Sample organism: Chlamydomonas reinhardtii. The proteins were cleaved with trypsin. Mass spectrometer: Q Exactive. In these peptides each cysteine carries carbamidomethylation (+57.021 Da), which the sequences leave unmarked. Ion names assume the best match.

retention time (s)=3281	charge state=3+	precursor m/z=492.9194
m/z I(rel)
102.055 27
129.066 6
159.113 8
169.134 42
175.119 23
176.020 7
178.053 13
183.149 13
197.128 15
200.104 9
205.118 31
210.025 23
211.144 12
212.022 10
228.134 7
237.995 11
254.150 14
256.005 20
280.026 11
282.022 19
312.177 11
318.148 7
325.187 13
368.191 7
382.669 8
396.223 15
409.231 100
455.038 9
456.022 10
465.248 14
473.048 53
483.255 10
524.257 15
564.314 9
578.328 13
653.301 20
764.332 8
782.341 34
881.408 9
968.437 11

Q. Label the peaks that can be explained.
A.
102.06 immonium E
129.07 int(GA)
169.13 int(PV-CO)
175.12 y1
183.15 a2
197.13 int(PV)
200.10 int(GAA)
205.12 y3++
211.14 b2
228.13 int(VGA)
254.15 int(PVG)
312.18 y2
318.15 y5-H2O++
325.19 int(PVGA)
382.67 y6-H2O++
396.22 int(PVGAA)
409.23 y3
483.26 int(PVGAAS)
524.26 y4
578.33 b7-H2O
653.30 y5
764.33 y6-H2O
782.34 y6
881.41 y7
968.44 y8

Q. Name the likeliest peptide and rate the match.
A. IPVGAASVEEDPHR (prob. 99%)

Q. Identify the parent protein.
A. Large ribosomal subunit protein uL29m (CHLREDRAFT_143749, A0ABF7PHG6), residues 74 to 87; the same sequence is also encoded elsewhere (other genes: 1).

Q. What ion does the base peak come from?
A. m/z 409.231 is due to y3, that is, the last 3 residues (PHR), charge 1+.